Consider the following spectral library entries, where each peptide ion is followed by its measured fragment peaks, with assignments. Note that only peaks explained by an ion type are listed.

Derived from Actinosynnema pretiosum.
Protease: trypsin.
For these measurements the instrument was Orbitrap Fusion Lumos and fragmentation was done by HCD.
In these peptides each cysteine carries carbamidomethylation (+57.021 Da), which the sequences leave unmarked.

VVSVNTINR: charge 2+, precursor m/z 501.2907
112.086	28 immonium R-17
158.092	64 y1-17
159.112	156 internal VS-28
171.149	581 a2
175.119	271 y1
187.108	79 internal VS
188.103	25 internal NT-28
198.087	49 internal NT-18
199.144	180 b2
216.097	64 internal NT
268.165	122 b3-18
272.135	141 y2-17
286.176	40 b3
289.161	78 y2
301.151	64 internal SVN
311.171	34 internal NTI-18
315.166	30 internal VNT
329.183	28 internal NTI
385.220	41 y3-17
402.249	57 y3
503.293	110 y4
599.325	36 y5-18
600.308	98 y5-17
617.335	378 y5
716.406	148 y6
785.429	67 y7-18
786.407	77 y7-17
803.436	999 y7
884.495	20 y8-18
902.498	112 y8
Posterior probability: 99%

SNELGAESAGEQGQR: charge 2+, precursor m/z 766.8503
175.119	293 y1
185.055	261 b2-17
202.083	756 b2
303.178	153 y2
314.099	180 b3-17
331.124	506 b3
488.258	307 y4
674.322	299 y6
832.386	527 y8
961.427	320 y9
1032.465	226 y10
1089.488	999 y11
Posterior probability: 99%

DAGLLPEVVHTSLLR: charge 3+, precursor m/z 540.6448
110.071	125 immonium H
143.118	149 internal GL-28
159.076	597 a2
171.113	90 internal GL
175.119	192 y1
183.149	77 internal LP-28
187.071	559 b2
199.108	287 internal PE-28
201.124	58 internal SL
211.144	49 internal LP
227.102	739 internal PE
229.118	55 internal EV
237.136	67 internal VH
239.113	69 internal HT
244.092	765 b3
326.171	535 internal PEV
329.181	162 a4
340.185	96 internal LPE
354.711	117 y6-18(2+)
357.177	115 b4
363.716	160 y6(2+)
404.242	59 y7-18(2+)
413.251	56 y7(2+)
425.242	84 internal PEVV
462.783	79 y8(2+)
488.319	189 y4
518.302	54 y9-18(2+)
527.306	75 y9(2+)
562.296	63 internal PEVVH
566.825	70 y10-18(2+)
575.832	323 y10(2+)
589.366	502 y5
708.418	117 y6-18
709.399	93 y6-17
726.425	999 y6
807.482	49 y7-18
825.492	698 y7
924.560	482 y8
1035.589	51 y9-18
1053.604	336 y9
1150.657	549 y10
Posterior probability: 90%